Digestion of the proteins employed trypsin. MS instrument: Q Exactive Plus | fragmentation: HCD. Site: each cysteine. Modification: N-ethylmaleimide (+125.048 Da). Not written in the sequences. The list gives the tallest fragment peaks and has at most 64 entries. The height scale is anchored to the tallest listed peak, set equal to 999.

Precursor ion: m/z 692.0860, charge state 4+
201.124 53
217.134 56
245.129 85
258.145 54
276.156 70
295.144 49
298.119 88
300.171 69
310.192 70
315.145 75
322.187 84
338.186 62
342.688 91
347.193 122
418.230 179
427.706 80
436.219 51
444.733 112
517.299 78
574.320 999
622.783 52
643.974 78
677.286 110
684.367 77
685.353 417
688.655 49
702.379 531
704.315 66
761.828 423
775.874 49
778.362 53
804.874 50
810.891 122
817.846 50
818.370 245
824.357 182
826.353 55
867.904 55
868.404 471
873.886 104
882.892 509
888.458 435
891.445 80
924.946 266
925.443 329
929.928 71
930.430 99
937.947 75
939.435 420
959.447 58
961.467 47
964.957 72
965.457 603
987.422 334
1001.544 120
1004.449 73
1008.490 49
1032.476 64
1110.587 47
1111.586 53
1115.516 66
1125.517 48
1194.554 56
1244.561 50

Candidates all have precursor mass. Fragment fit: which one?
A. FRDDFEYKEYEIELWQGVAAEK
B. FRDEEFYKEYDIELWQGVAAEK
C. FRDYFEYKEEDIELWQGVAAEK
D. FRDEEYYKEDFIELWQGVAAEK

B

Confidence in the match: confident
Interpreted peaks: 258.15 = y2-H2O, 276.16 = y2, 300.17 = LW internal, 315.15 = WQ internal, 342.69 = y7-H2O++, 347.19 = y3, 418.23 = y4, 436.22 = y8-NH3++, 444.73 = y8++, 517.30 = y5, 574.32 = y6, 622.78 = b9++, 677.29 = b5, 684.37 = y7-H2O, 685.35 = y7-NH3, 688.66 = b15+++, 702.38 = y7, 704.32 = b10++, 761.83 = b11++, 818.37 = b12++, 824.36 = b6, 873.89 = b13-H2O++, 882.89 = b13++, 888.46 = y8, 930.43 = b14-H2O++, 939.44 = b14++, 987.42 = b7, 1001.54 = y9, 1032.48 = b15++, 1115.52 = b8, 1244.56 = b9